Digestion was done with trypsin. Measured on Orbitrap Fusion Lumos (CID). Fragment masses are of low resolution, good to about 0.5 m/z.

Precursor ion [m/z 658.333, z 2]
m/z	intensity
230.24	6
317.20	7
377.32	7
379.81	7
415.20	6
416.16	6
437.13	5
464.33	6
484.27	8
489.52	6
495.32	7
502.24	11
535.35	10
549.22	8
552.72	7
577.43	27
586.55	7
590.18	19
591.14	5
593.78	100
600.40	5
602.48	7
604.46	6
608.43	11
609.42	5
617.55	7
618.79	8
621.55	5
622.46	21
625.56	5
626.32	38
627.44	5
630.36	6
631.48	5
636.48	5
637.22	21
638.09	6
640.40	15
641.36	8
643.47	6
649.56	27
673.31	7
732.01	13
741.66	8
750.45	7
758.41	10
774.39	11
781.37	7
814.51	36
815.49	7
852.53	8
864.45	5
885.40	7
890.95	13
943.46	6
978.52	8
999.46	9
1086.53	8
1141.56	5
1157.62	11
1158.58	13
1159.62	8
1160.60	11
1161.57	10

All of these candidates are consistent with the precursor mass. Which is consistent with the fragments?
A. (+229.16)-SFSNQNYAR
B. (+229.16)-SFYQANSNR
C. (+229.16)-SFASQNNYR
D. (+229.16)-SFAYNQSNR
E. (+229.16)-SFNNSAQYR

Answer: C

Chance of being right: 0.99
Fragment assignments: 781.37 y6 | 852.53 y7 | 999.46 y8 | 317.20 b1 | 464.33 b2 | 535.35 b3 | 622.46 b4 | 750.45 b5 | 864.45 b6 | 978.52 b7 | 1141.56 b8 | 549.22 y4-NH3 | 604.46 b4-H2O | 649.56 prec-H2O^2+